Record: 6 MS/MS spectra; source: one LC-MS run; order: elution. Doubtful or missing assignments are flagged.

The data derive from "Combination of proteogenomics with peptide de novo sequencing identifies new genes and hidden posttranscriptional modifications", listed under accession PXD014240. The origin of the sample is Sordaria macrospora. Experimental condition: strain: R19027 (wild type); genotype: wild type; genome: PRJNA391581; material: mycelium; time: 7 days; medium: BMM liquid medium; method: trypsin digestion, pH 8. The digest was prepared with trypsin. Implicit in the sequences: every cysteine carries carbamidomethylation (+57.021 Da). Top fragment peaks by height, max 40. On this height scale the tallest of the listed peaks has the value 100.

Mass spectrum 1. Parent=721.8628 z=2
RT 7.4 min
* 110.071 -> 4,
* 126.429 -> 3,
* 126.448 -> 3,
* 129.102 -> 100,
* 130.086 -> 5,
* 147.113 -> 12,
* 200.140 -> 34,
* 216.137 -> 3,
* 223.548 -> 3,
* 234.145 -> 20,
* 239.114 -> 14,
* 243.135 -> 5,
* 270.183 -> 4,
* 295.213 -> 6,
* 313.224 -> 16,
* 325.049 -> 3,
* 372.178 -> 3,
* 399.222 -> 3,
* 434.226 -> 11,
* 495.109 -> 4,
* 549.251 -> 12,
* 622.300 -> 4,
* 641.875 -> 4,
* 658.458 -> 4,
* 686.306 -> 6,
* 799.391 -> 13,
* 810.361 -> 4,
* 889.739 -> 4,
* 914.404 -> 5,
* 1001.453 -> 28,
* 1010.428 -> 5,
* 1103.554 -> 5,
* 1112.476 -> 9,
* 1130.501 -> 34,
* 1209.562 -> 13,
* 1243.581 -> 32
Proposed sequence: AKIESDLHDAESK, high
Mass error: +4.3 ppm; Bonds covered: 9 of 12
Fragment ions:
110.071  Imm-H
129.102  y1-H2O
130.086  y1-NH3
147.113  y1
200.140  b2
216.137  y2-H2O
234.145  y2
243.135  int. IE
295.213  b3-H2O
313.224  b3
434.226  y4
549.251  y5
622.300  y11^2+
686.306  y6
799.391  y7
1001.453  y9
1112.476  y10-H2O
1130.501  y10
1209.562  b11
1243.581  y11

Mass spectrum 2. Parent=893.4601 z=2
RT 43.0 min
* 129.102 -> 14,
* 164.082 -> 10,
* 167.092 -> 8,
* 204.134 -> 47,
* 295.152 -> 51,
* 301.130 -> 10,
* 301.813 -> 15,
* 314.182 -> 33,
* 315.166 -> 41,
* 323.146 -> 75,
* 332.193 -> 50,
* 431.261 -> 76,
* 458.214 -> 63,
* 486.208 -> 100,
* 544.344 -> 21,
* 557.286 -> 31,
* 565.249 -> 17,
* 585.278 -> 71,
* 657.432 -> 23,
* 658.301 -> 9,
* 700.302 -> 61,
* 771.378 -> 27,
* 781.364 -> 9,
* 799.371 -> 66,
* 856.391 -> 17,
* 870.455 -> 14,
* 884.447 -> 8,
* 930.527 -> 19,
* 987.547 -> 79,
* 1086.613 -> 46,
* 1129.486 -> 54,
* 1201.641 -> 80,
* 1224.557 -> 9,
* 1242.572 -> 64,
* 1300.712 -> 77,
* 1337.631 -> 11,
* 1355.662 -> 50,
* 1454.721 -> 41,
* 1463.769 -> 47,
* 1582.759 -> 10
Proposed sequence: AGGHYVDVGGTDLIVQGK, high
Mass error: -0.0 ppm; Bonds covered: 11 of 17
Fragment ions:
129.102  y1-H2O
204.134  y2
295.152  a4
301.130  int. HY
314.182  y3-H2O
315.166  y3-NH3
323.146  b4
332.193  y3
431.261  y4
458.214  a5
486.208  b5
544.344  y5
565.249  b12^2+
585.278  b6
657.432  y6
700.302  b7
771.378  a8
781.364  b8-H2O
799.371  b8
856.391  b9
884.447  p-H2O^2+
930.527  y9
987.547  y10
1086.613  y11
1129.486  b12
1201.641  y12
1224.557  b13-H2O
1242.572  b13
1300.712  y13
1337.631  b14-H2O
1355.662  b14
1454.721  b15
1463.769  y14

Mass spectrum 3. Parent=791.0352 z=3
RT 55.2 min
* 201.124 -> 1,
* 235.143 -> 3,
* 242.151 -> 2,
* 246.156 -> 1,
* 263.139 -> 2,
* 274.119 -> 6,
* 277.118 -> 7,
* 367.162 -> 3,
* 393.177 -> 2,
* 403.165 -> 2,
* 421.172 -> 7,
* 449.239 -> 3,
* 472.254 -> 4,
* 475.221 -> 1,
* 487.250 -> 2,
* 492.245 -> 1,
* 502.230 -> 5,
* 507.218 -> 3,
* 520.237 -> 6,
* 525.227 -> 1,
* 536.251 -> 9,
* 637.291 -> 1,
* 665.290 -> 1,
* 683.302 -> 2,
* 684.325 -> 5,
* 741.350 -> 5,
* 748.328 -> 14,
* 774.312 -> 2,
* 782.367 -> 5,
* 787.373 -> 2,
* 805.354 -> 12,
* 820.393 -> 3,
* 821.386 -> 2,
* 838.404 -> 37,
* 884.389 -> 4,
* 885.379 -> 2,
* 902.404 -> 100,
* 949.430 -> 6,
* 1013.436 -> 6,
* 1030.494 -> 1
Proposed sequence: GSFEVYVNSTGSLQPGPDGM[Oxidation]GQK, fairly high
Mass error: +1.7 ppm; Bonds covered: 8 of 22
Fragment ions:
201.124  int. SL
235.143  int. VY-CO
242.151  int. LQ
263.139  int. VY
274.119  b3-H2O
277.118  int. FE
367.162  int. PGPD
393.177  a4
403.165  b4-H2O
421.172  b4
472.254  y5-CH4SO
492.245  a5
502.230  b5-H2O
507.218  y10-NH3^2+
520.237  b5
536.251  y5
665.290  b6-H2O
683.302  b6
741.350  y8-CH4SO
748.328  y7
782.367  b7
805.354  y8
838.404  y9-CH4SO
884.389  y9-H2O
885.379  y9-NH3
902.404  y9
1013.436  y10-NH3

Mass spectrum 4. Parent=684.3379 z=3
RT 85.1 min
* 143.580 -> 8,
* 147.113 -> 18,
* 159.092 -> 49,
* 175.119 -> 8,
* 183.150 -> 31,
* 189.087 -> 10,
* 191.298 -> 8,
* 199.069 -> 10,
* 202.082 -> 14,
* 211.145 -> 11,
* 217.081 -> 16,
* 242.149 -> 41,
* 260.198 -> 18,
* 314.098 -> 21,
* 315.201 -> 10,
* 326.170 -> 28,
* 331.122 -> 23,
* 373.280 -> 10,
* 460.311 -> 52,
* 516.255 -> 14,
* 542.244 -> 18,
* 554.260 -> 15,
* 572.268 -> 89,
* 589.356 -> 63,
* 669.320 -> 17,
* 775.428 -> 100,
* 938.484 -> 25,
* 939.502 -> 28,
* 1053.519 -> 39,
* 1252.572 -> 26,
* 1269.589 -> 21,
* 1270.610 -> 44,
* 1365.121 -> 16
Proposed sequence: LQSNEPIDTDYWESLLK, high
Mass error: +1.2 ppm; Bonds covered: 12 of 16
Fragment ions:
147.113  y1
159.092  Imm-W
183.150  int. PI-CO
189.087  int. DT-CO
199.069  int. DT-H2O
202.082  int. SN
211.145  int. PI
217.081  int. DT
242.149  b2
260.198  y2
326.170  int. PID
331.122  int. SNE
373.280  y3
460.311  y4
542.244  int. PIDTD
554.260  b5-H2O
572.268  b5
589.356  y5
669.320  b6
775.428  y6
938.484  y7
1053.519  y8
1252.572  y10-NH3
1269.589  y10

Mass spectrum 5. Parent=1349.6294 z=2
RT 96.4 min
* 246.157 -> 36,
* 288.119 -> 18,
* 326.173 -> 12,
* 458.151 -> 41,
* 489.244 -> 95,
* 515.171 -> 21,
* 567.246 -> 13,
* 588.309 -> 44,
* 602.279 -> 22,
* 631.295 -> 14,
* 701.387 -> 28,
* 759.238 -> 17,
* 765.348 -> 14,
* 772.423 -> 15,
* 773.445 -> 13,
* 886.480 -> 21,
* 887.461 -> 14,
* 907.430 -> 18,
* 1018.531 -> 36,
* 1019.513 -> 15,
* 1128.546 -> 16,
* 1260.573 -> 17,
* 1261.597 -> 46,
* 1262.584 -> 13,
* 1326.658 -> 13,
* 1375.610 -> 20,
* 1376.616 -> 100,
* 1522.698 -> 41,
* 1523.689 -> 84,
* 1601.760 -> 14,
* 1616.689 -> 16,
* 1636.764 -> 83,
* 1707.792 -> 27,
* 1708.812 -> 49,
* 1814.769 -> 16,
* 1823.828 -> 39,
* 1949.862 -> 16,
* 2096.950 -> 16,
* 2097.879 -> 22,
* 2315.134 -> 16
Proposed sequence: TGELNSFQDALFDNEMNALVNEAR, fairly high
Mass error: +3.8 ppm; Bonds covered: 10 of 23
Fragment ions:
246.157  y2
288.119  b3
489.244  y4
588.309  y5
602.279  b6
701.387  y6
772.423  y7
886.480  y8
1128.546  y10-H2O
1261.597  y22-H2O^2+
1375.610  y12
1522.698  y13
2096.950  y18

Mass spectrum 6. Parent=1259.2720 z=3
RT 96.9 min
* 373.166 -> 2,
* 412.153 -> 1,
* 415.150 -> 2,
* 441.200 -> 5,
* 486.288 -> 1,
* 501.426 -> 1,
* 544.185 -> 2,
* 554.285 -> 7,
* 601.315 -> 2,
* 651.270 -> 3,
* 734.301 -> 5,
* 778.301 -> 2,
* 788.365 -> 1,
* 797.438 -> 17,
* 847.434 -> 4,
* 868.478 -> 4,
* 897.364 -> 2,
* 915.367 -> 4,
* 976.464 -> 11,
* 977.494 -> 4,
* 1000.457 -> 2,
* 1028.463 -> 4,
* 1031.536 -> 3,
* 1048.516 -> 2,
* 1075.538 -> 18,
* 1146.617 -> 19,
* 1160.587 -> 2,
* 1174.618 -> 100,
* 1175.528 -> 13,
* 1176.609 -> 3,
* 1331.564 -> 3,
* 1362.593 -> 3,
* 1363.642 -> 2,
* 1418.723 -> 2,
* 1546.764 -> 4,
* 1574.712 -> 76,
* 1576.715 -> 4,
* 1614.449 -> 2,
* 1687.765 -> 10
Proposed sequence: YRDELGIEVVPFQMM[Oxidation]TYLPDSDEYAPVDEIPK, low; else YRDELGIEVVPFQM[Oxidation]MTYLPDSDEYAPVDEIPK, low
Fragment ions (first sequence):
412.153  int. M[Oxidation]TY
441.200  int. PVDE
486.288  y4
544.185  int. PDSDE
601.315  y5
797.438  y7
847.434  b7
868.478  y8
976.464  b8
1031.536  y9
1075.538  b9
1146.617  a10
1160.587  y10
1174.618  b10
1418.723  b12
1546.764  b13
1574.712  y14